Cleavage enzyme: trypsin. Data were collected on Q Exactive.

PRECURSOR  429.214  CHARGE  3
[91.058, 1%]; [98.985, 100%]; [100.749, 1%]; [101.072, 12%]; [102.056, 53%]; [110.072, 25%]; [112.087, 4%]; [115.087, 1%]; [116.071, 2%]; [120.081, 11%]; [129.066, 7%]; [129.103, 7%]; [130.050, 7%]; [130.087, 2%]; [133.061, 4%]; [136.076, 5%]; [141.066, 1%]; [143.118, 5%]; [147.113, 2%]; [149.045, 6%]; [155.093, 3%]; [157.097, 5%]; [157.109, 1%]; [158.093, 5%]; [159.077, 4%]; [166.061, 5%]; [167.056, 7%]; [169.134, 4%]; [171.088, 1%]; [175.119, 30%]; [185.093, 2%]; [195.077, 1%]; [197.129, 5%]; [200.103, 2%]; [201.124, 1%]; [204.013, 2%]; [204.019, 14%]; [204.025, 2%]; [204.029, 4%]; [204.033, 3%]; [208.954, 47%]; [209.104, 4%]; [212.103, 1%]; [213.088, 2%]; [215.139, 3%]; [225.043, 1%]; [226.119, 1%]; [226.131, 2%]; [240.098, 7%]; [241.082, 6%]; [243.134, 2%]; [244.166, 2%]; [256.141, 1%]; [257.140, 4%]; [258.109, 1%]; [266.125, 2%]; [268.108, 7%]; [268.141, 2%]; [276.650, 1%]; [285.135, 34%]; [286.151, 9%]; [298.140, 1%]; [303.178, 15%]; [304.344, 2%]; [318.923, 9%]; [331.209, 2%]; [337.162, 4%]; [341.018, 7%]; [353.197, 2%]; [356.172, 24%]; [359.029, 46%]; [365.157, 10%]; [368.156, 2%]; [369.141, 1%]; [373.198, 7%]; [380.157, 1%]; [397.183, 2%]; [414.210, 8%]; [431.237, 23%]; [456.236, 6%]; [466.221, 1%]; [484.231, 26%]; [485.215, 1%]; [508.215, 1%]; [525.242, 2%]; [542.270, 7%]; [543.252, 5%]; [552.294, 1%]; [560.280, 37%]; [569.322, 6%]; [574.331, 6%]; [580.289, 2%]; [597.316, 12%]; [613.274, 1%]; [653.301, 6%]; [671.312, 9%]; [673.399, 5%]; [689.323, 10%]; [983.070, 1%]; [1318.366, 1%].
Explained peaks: y1 = 175.119, y2 = 303.178, y3 = 431.237, y4 = 560.280, y5 = 689.323, b2 = 285.135, b3 = 356.172, b4 = 484.231, b5 = 597.316, y1-H2O = 157.109, y1-NH3 = 158.093, y2-NH3 = 286.151, y3-NH3 = 414.210, y4-H2O = 542.270, y4-NH3 = 543.252, y5-H2O = 671.312, b4-H2O = 466.221, b5-NH3 = 580.289, a2 = 257.140, a4 = 456.236, a5 = 569.322, int(HAQ) = 337.162, immonium Q = 101.072, immonium E = 102.056, immonium H = 110.072, immonium R-NH3 = 112.087, immonium F = 120.081
Peptide: FHAQLEEQQR
Confidence in the match: high
Mods: none
Molecular formula: C55H84N18O18
Calculated mass: 1284.6211 Da
Explained intensity: 47%
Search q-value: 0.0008
Neutral mass: 1284.620 Da